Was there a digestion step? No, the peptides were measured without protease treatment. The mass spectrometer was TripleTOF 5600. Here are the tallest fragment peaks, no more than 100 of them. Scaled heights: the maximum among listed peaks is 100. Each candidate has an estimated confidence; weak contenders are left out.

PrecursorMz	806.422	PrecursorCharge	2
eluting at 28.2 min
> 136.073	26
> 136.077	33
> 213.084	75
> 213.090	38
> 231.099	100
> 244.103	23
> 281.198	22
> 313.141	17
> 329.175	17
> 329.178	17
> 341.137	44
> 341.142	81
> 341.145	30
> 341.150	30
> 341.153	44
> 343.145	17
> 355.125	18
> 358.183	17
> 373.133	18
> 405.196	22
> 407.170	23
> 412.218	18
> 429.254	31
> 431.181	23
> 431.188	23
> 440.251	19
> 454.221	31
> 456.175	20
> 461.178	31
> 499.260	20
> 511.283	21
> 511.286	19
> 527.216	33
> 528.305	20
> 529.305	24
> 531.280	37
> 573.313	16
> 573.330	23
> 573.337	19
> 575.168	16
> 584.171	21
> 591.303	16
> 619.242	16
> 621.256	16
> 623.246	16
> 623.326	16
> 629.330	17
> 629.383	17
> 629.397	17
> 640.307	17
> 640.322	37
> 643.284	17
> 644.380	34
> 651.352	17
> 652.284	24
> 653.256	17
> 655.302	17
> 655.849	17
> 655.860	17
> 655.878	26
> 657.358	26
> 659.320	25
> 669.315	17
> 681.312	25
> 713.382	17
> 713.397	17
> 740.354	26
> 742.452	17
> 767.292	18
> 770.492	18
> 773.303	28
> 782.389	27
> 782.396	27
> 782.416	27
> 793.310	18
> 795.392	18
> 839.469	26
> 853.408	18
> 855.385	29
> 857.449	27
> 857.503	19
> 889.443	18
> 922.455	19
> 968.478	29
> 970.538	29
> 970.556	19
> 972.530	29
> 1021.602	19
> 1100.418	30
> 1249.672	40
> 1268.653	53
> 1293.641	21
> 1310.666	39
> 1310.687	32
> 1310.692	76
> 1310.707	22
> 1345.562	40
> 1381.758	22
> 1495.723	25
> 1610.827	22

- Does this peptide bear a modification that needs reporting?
  No modifications to list.

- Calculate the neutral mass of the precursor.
  Evaluating 2 × (m/z − 1.00728) gives 1610.829 Da.

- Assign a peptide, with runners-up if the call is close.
  ADPDQITNIAKTIDP 0.99

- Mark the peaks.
  231.099 (y2); 1310.692 (y12-H2O); 213.084 (y2-H2O); 1268.653 (b12); 644.380 (y6); 527.216 (b5); 341.150 (internal PDQ); 968.478 (b9); 855.385 (b8); 972.530 (y9); 740.354 (b14-NH3++); 573.330 (y5); 1381.758 (b13); 456.175 (internal DPDQ); 713.382 (y13++); 655.849 (y12-H2O++); 640.307 (b6); 623.246 (b6-NH3)

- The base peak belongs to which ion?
  Ion y2 is the peak at m/z 231.099: the last 2 residues (DP), charge 1+.

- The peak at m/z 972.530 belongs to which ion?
  For m/z 972.530, the assignment is y9: the last 9 residues (TNIAKTIDP), charge 1+.